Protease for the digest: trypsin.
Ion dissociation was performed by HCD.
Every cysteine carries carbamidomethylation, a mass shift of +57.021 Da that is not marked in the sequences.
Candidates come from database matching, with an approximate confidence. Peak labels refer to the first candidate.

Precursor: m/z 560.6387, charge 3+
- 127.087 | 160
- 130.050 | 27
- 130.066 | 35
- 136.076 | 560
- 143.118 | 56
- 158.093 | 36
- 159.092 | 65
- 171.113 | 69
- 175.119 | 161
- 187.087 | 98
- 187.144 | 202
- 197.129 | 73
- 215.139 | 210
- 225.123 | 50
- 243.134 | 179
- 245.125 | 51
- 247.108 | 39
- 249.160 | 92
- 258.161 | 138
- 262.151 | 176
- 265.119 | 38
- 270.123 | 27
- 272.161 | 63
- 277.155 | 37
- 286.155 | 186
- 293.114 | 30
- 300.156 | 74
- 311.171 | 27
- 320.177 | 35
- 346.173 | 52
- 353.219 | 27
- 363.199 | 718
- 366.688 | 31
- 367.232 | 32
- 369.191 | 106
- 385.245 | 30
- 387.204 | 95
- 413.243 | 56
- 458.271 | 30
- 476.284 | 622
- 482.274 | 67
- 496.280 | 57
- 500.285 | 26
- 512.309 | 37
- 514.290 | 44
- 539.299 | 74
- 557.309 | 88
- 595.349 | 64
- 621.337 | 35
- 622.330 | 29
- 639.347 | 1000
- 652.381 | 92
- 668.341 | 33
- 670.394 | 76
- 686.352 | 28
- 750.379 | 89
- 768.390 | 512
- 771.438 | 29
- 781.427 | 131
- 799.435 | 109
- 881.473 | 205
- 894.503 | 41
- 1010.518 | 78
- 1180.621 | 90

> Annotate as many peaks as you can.
136.076,immonium Y
143.118,internal-IG-CO
158.093,y1-NH3
159.092,immonium W
171.113,internal-IG
175.119,y1
187.144,internal-TI-CO
197.129,internal-TI-H2O
215.139,internal-TI
225.123,internal-LE-H2O
243.134,internal-LE
245.125,y2-NH3
249.160,internal-YL-CO
258.161,a2
262.151,y2
265.119,internal-EY-CO
272.161,internal-TIG
277.155,internal-YL
286.155,b2
293.114,internal-EY
300.156,internal-GLE
311.171,y5-H2O++
320.177,y5++
346.173,y3-NH3
363.199,y3
369.191,b3-H2O
385.245,internal-TIGL
387.204,b3
413.243,internal-IGLE
458.271,y4-H2O
476.284,y4
482.274,b4-H2O
500.285,b4
539.299,b5-H2O
557.309,b5
621.337,y5-H2O
639.347,y5
652.381,b6-H2O
670.394,b6
750.379,y6-H2O
768.390,y6
771.438,a7
781.427,b7-H2O
799.435,b7
881.473,y7
894.503,b8-H2O
1010.518,y8
1180.621,y10

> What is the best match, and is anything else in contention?
VWTIGLELEYLTSR [99%]

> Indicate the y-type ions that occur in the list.
y1, y2, y3, y4, y5, y6, y7, y8 and y10.

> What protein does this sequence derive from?
Putative ATP-dependent RNA helicase DHX57 (DHX57, Q6P158), residues 271 to 284.